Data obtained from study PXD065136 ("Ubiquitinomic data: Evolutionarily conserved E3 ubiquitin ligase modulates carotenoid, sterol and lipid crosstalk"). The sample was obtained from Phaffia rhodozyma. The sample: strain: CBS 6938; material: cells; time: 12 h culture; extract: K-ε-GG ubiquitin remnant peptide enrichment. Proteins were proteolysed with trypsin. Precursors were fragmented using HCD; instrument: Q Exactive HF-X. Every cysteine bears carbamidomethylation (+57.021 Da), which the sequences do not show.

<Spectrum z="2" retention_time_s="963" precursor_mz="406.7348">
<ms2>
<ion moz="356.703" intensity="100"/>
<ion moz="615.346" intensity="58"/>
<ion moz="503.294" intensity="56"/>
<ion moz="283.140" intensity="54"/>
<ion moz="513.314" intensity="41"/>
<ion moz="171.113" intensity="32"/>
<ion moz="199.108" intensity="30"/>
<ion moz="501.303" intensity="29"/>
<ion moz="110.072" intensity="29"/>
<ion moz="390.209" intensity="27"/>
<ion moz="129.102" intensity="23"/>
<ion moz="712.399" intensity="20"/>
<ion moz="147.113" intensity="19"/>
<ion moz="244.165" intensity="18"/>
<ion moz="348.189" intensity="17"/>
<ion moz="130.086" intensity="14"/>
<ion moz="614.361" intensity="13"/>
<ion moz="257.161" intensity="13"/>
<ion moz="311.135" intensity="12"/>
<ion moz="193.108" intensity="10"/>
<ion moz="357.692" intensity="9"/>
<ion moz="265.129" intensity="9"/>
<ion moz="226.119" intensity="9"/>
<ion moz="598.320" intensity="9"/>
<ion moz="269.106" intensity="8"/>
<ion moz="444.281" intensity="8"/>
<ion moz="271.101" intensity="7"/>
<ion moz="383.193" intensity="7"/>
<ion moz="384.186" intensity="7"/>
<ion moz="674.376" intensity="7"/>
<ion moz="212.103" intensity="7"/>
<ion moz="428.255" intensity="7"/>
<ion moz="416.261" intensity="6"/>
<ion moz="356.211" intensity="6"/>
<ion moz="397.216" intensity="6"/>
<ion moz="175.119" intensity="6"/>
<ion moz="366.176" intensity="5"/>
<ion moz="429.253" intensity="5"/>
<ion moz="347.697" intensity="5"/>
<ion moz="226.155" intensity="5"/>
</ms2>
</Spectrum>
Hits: {"TPTPIQR": "99%"}
PTMs: none
Elemental formula: C35H61N11O11
Calculated monoisotopic mass: 811.4552 Da
Error: -0.2 ppm
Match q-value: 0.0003
Neutral mass: 811.455 Da
Interpreted peaks: 513.31 [y_4]; 171.11 [a_2]; 199.11 [b_2]; 614.36 [y_5]; 257.16 [y_4(2+)]; 416.26 [y_3]; 356.21 [y_6(2+)]; 175.12 [y_1]; 347.70 [y_6-17(2+)]